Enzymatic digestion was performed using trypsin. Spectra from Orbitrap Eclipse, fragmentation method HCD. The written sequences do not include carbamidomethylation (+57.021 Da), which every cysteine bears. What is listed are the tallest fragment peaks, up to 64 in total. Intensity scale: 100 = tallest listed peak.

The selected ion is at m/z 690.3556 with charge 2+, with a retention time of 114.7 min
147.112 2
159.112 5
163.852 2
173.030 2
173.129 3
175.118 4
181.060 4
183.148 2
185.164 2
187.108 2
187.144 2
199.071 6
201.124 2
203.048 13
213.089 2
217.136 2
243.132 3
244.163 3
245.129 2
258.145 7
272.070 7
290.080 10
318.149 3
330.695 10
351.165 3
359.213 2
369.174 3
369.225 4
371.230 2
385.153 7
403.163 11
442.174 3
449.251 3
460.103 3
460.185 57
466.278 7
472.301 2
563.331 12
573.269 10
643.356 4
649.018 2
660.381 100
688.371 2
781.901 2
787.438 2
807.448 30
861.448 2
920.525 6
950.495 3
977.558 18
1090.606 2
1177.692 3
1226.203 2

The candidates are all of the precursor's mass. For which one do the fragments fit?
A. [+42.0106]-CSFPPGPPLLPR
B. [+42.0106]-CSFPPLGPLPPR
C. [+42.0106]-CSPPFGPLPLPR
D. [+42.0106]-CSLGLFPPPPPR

[+42.0106]-CSLGLFPPPPPR, listed as D. The number of matched b and y ions is 4 for A, 5 for B, 4 for C and 14 for D.

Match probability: 0.99
Marked peaks: 660.381 [y6+], 460.185 [b4+], 807.448 [y7+], 977.558 [y9+], 203.048 [b1+], 563.331 [y5+], 403.163 [b3+], 573.269 [b5+], 290.080 [b2+], 330.695 [y6++], 385.153 [b3-H2O+], 466.278 [y4+], 272.070 [b2-H2O+], 258.145 [int. SLG], 920.525 [y8+], 643.356 [y6-NH3+], 369.225 [y3+], 175.118 [y1+], 173.129 [int. SL-CO], 442.174 [b4-H2O+], 449.251 [y4-NH3+], 245.129 [int. FP], 201.124 [int. SL], 371.230 [int. SLGL]